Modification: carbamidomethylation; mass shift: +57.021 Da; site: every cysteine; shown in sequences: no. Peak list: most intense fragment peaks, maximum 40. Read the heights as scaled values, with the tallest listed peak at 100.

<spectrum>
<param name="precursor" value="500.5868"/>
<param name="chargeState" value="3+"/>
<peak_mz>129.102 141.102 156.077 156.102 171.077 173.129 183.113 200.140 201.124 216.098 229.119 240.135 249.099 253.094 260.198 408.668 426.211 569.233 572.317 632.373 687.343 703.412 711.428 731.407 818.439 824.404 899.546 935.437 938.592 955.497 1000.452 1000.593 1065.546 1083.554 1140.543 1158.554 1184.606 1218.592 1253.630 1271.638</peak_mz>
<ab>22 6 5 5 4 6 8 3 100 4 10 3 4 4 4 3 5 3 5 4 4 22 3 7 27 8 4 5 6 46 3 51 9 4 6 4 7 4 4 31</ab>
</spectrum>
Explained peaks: 260.198 y(2) +KL, 632.373 y(5) +TRD, 703.412 y(6) +A, 818.439 y(7) +D, 955.497 y(8) +H, 1083.554 y(9) +Q, 1184.606 y(10) +T, 1271.638 y(11) +S, 229.119 b(2) +DL, 1065.546 y(9)-H2O, 1253.630 y(11)-H2O, 201.124 a(2), 253.094 int. HD
Best hit: DLSTQHDATRDKL
Probability correct: 99%
Elemental formula: C61H102N20O24 | Precursor mass error: +0.7 ppm | Intensity explained: 59% | From protein: Nsp1_C domain-containing protein (npp-11, O01576) | Stretches of unproven order: D1-L2, T9-D11, K12-L13

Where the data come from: Taxonomy: Caenorhabditis elegans. The sample: strain: syp-4::ha(ie29); gfp::cosa-1(meIs8); genotype: HA-tagged SYP-4, GFP-tagged COSA-1; material: meiotic nuclei from germline; time: young adult (48 hours after L1); medium: peptone-enriched nematode growth medium with E. coli OP50; treatment: bait: anti-HA antibody (SYP-4::HA); extract: anti-HA immunoprecipitation, in-gel digestion. Proteins were proteolysed with chymotrypsin.